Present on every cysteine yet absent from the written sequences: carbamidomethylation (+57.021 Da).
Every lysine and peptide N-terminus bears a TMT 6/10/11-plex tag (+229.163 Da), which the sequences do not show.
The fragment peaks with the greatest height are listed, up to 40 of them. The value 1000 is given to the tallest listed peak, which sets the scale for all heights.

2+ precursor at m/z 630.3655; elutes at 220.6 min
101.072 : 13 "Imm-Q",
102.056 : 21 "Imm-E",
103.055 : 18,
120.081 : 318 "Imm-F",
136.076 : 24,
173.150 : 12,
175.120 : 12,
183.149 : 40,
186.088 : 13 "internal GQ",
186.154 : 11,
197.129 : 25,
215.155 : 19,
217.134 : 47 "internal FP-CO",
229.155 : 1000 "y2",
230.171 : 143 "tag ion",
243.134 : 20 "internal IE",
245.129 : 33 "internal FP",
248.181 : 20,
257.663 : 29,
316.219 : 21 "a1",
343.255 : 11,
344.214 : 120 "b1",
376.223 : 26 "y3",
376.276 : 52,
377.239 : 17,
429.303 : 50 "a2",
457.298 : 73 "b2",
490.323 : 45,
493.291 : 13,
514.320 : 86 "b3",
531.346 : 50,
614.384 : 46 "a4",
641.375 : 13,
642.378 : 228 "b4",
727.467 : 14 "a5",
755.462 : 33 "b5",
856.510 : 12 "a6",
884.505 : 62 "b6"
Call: NIGQIEFPL
Confidence: very strong
Formula: C56[13C]4H95N12[15N]O16
Theoretical neutral mass: 1258.7124 Da
Matched intensity: 85%
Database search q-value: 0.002
Neutral mass: 1258.716 Da
Peptide ends: one end was not made by the enzyme
Order not fixed by the main ion series: P8-L9

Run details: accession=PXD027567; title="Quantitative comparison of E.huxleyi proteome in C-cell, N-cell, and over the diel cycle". The sample derives from Emiliania huxleyi. Cleavage enzyme: trypsin. Acquisition: HCD on Q Exactive HF.